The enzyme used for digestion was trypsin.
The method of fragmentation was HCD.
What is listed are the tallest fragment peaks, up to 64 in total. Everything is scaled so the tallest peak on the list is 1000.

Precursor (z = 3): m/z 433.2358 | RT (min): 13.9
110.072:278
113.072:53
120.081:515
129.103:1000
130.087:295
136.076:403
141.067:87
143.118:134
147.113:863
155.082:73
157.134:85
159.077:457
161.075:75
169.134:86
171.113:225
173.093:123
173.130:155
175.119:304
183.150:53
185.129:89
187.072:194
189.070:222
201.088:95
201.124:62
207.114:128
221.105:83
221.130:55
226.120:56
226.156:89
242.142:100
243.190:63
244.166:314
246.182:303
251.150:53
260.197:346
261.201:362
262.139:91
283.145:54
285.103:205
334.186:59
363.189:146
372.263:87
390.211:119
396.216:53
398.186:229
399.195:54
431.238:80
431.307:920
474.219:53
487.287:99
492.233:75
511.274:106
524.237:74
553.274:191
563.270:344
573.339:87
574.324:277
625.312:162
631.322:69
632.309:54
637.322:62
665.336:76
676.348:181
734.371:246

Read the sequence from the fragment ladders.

The precursor has m/z 433.2358 and charge 3+, which gives a neutral mass of 1296.686 Da.

The y ladder begins at 19.018 (water plus a proton) and is read from the C-terminus:
y1 147.113: +128.095 = K
y2 244.166: +97.053 = P
y3 372.263: +128.097 = K
y4 487.287: +115.024 = D
y5 574.324: +87.037 = S
From the last y ion to the intact peptide (MH+): 723.37 = a stretch of undetermined residues

b series read N-terminus first; origin at a proton (1.007):
b2 285.103: +284.096 = maybe H + M(+15.99); order not shown
b3 398.186: +113.083 = L/I
b4 511.274: +113.088 = L/I
b5 625.312: +114.038 = N

Joining the ladders at b 625.312 and y 574.324: 99.06 = V

From these steps alone: [gap 284.096]LLNVSDKPK. Leu and Ile weigh the same, so both are written L.

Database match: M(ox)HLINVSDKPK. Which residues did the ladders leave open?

- M(ox)H: calculated 284.094, observed 284.096
Whole peptide: calculated 1296.686 Da, measured 1296.686.

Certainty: 99%
Peak identities:
- 110.07: imm. H
- 129.10: y1-H2O+
- 130.09: y1-NH3+
- 147.11: y1+
- 221.11: b2-CH4SO+
- 226.16: y2-H2O+
- 244.17: y2+
- 285.10: b2+
- 334.19: b3-CH4SO+
- 372.26: y3+
- 398.19: b3+
- 487.29: y4+
- 511.27: b4+
- 574.32: y5+
- 625.31: b5+